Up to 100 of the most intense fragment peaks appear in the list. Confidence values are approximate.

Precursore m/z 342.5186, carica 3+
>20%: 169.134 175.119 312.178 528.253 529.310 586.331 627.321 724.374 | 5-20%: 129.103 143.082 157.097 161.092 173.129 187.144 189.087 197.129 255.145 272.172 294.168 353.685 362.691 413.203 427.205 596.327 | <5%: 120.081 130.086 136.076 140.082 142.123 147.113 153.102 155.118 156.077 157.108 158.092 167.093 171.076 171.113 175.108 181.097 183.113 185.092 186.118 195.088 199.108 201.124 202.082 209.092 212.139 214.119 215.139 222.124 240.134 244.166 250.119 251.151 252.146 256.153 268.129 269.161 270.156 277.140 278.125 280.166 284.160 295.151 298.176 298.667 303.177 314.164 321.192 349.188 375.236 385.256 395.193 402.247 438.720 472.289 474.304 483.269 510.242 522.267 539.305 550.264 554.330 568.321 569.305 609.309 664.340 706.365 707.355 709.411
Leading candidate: ISTPVTDHR [almost certain, 99%]
Elemental formula: C43H72N14O15
Mass error: +3.7 ppm
Explained intensity: 55%
Bond coverage: 7 of 8
Source protein: Protein ORM2 (ORM2, Q06144)
Location: 34-42
Protein's organism: Saccharomyces cerevisiae
Observed mass: 1024.534 Da
Residues whose order the peaks leave open: I1-S2
Ion assignments:
y2 312.178
y4 528.253
internal-PV-CO 169.134
y1 175.119
y6 724.374
y5 627.321
y6^2 362.691
internal-PV 197.129
internal-ST-CO 161.092
a2 173.129
internal-PVTD 413.203
internal-ST 189.087
y6-H2O^2 353.685
y3 427.205
y2-H2O 294.168
b2 201.124
internal-TP-CO 171.113
internal-TPV 298.176
y1-NH3 158.092
y4-H2O 510.242
y2-NH3 295.151
y5-H2O 609.309
b2-H2O 183.113
internal-TP 199.108
y1-H2O 157.108
internal-ST-H2O 171.076
internal-TP-H2O 181.097
y6-H2O 706.365
y5^2 314.164
b3-H2O 284.160
internal-TPV-H2O 280.166
internal-PVTDH 550.264

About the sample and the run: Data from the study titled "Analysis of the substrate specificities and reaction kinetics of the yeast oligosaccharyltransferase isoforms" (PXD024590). Species sampled: Saccharomyces cerevisiae. The study compares the two isoforms of the yeast oligosaccharyltransferase complex, containing either Ost3p or Ost6p, purified from engineered strains that express only one isoform. Mass spectrometry of the purified complexes measured glycosylation site occupancy (after EndoH treatment) and site-specific glycan profiles on the complex glycoproteins Stt3p, Wbp1p and Ost1p. Kinetic assays with synthetic peptides and lipid-linked oligosaccharides were done separately by UPLC. Immunopurified OST complexes (Ost4-1D4 tag) digested by FASP with trypsin; for site occupancy, peptides deglycosylated with EndoH; C18 ZipTip desalting; nanoLC C18 on Q Exactive, HCD data-dependent MS/MS (400–2000 m/z for occupancy, 800–2000 m/z for glycoprofiling). Cleavage enzyme: trypsin. MS instrument: Q Exactive | fragmentation: HCD.